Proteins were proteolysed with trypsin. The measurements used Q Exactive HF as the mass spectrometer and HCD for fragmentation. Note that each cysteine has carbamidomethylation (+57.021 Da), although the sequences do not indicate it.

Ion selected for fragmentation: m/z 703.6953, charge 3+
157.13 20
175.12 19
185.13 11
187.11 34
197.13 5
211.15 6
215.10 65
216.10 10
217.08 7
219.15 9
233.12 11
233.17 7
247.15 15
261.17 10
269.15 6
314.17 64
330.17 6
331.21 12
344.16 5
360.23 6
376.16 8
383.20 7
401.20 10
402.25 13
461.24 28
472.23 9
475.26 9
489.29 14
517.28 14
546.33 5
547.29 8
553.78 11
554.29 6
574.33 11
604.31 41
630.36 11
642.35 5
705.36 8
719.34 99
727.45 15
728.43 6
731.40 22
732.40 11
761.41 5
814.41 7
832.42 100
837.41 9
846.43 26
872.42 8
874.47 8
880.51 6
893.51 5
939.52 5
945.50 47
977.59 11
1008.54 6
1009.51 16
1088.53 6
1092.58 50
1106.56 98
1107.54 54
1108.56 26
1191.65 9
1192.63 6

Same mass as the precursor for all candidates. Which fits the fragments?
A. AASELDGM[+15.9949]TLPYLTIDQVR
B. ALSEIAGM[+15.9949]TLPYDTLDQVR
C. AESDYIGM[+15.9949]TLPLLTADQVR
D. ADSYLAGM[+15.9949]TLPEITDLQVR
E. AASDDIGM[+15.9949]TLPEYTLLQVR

Candidate B. Matched b and y ions by option: 6 for A, 12 for B, 3 for C, 4 for D and 2 for E.

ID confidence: 99%
Peak annotations:
175.12 y1
402.25 y3
517.28 y4
630.36 y5
731.40 y6
846.43 y7
1009.51 y8
1106.56 y9
553.78 y9^2
185.13 b2
401.20 b4
642.35 b7
1088.53 y9-18
383.20 b4-18
872.42 b9-18
939.52 b10-64
157.13 a2
330.17 internal LSE
475.26 internal TLPY
Further peaks fit a co-eluting peptide: DVVFLLDGSEGVR [z=2] - b2 215.10, b3 314.17, y3 331.21, b4 461.24, b5 574.33, y6 604.31, y7 719.34, y8 832.42, y9 945.50, y10 1092.58, y11 1191.65